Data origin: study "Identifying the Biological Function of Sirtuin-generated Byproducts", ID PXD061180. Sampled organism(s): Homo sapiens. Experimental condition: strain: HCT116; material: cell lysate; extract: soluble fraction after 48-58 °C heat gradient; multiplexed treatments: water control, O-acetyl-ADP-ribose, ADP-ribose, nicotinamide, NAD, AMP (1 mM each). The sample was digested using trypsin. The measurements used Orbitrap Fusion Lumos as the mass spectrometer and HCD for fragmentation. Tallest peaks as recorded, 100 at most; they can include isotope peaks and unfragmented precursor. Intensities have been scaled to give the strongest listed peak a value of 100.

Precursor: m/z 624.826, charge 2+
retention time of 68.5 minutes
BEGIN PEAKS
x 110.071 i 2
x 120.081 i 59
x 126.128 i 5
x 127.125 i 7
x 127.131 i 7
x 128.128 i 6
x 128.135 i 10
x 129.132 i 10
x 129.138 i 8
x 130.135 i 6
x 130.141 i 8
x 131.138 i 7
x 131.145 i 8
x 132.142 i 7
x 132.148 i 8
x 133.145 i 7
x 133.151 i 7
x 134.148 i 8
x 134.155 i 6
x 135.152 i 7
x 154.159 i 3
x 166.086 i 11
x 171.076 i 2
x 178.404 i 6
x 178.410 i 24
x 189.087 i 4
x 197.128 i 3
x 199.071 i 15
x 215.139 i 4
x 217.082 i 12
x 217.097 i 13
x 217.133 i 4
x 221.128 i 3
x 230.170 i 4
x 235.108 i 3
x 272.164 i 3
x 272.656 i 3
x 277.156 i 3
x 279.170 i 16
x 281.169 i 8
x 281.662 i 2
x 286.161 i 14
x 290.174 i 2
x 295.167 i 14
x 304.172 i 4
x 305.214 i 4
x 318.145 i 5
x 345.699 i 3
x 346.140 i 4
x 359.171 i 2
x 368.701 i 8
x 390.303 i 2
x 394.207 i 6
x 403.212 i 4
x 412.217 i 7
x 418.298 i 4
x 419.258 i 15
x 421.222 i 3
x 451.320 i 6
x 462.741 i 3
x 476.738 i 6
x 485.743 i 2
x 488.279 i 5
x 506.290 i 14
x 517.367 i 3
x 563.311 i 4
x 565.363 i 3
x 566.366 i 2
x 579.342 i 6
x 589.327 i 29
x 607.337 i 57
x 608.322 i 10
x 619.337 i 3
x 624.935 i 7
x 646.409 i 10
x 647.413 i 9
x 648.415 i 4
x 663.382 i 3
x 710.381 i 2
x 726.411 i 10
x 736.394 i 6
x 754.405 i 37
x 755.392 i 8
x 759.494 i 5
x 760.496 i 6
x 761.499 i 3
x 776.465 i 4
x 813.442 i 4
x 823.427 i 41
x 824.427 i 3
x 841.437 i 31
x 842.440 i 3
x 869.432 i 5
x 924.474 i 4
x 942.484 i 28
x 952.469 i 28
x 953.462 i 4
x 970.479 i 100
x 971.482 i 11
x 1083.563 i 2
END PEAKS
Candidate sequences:
* (tmtpro)-NSTFSEIF | confident, 99%
Mods: a TMTpro tag on the N-terminus; Molecular formula: C51[13C]7H86N10[15N]2O18; Monoisotopic mass: 1247.6359 Da; Cleavages seen: 7 of 7; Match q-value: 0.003; Peptide ends: one end was not made by the enzyme; Order not fixed by the main ion series: none
Interpreted peaks: y1 at 166.086, y2 at 279.170, b1 at 419.258, b2 at 506.290, b3 at 607.337, b4 at 754.405, b5 at 841.437, b6 at 970.479, b7 at 1083.563, b2-H2O at 488.279, b3-H2O at 589.327, b4-H2O at 736.394, b5-H2O at 823.427, b6-H2O at 952.469, a3 at 579.342, a4 at 726.411, a5 at 813.442, a6 at 942.484, ST-H2O internal at 171.076, ST internal at 189.087, SE-H2O internal at 199.071, SE internal at 217.082, FS-H2O internal at 217.097, FS internal at 235.108, F immonium at 120.081, cleaved tag at 305.214, reporter at 126.128, reporter at 127.125, reporter at 127.131, reporter at 128.128, reporter at 128.135, reporter at 129.132, reporter at 129.138, reporter at 130.135, reporter at 130.141, reporter at 131.138, reporter at 131.145, reporter at 132.142, reporter at 132.148, reporter at 133.145, reporter at 133.151, reporter at 134.148, reporter at 134.155, reporter at 135.152, b5-H2O isotope at 824.427, b5 isotope at 842.440, b6 isotope at 971.482